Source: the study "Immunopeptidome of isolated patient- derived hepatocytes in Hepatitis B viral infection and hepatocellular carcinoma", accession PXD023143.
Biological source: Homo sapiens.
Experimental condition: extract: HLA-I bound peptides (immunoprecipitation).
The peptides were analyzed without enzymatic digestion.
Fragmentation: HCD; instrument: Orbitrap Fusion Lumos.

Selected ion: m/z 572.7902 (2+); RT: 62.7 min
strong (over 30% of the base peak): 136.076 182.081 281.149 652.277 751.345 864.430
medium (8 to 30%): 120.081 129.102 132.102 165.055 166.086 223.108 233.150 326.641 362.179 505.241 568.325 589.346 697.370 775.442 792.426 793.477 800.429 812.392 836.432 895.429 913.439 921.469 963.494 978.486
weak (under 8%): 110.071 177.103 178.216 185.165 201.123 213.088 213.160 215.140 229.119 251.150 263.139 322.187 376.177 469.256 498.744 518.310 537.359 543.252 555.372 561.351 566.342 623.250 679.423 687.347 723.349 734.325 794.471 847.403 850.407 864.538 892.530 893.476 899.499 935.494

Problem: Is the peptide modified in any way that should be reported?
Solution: Yes, the peptide has oxidation on M5.

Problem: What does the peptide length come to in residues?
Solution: 9 amino acid residues.

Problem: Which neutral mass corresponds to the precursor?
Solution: It comes to 1143.566 Da, via (m/z − 1.00728) × 2.

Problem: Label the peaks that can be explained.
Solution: 182.081 -> y1; 281.149 -> y2; 505.241 -> b4; 652.277 -> b5; 326.641 -> b5 2+; 751.345 -> b6; 376.177 -> b6 2+; 864.430 -> b7; 963.494 -> b8; 263.139 -> y2-H2O; 687.347 -> b6-CH4SO; 734.325 -> b6-NH3; 800.429 -> b7-CH4SO; 847.403 -> b7-NH3; 899.499 -> b8-CH4SO; 723.349 -> a6; 836.432 -> a7; 185.165 -> int. VI-CO; 213.160 -> int. VI; 120.081 -> F immonium; 136.076 -> Y immonium

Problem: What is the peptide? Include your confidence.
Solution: {"KNFDM[Oxidation]VIVY": 0.99}

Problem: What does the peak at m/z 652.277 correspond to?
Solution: Peak at m/z 652.277, assigned b5: the first 5 residues (KNFDM), charge 1+.